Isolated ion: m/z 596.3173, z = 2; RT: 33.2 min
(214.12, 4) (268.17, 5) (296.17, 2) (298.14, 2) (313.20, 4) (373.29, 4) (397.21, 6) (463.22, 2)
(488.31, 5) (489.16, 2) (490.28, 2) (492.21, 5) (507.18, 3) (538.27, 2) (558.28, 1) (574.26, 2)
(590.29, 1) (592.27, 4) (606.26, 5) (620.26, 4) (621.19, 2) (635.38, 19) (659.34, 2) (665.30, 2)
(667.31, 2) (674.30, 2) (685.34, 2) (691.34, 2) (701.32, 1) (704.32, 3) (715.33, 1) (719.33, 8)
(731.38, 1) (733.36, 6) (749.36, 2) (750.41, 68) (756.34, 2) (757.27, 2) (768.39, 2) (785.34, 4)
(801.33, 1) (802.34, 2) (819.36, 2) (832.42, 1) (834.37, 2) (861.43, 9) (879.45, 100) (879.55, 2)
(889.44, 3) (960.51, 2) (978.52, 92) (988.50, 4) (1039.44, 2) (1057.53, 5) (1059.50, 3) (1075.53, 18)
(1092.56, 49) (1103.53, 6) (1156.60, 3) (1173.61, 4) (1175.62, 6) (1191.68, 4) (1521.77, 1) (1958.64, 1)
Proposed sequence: VNVEDFDLLK
Match confidence: 99%
Other candidates: nothing close
Mods: none
Calculated mass: 1190.6183 Da
Mass error: +1.5 ppm
Neutral mass: 1190.620 Da
What each peak is:
mz,ion
214.12,b2
373.29,y3
488.31,y4
538.27,y9-NH3++
635.38,y5
750.41,y6
819.36,b7
861.43,y7-H2O
879.45,y7
960.51,y8-H2O
978.52,y8
1075.53,y9-NH3
1092.56,y9

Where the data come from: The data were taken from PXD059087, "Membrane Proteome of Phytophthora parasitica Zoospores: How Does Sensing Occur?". Source organism: Phytophthora nicotianae. Sample details: material: zoospore flagella membrane fraction; time: zoospore stage; medium: V8 liquid medium, then 2% water agar for 7 days, zoospores released in water; extract: membrane-enriched (Mem-PER), SDS-PAGE gel band in-gel tryptic digest. Proteolysis: trypsin. Measurements were performed with timsTOF Pro as the instrument.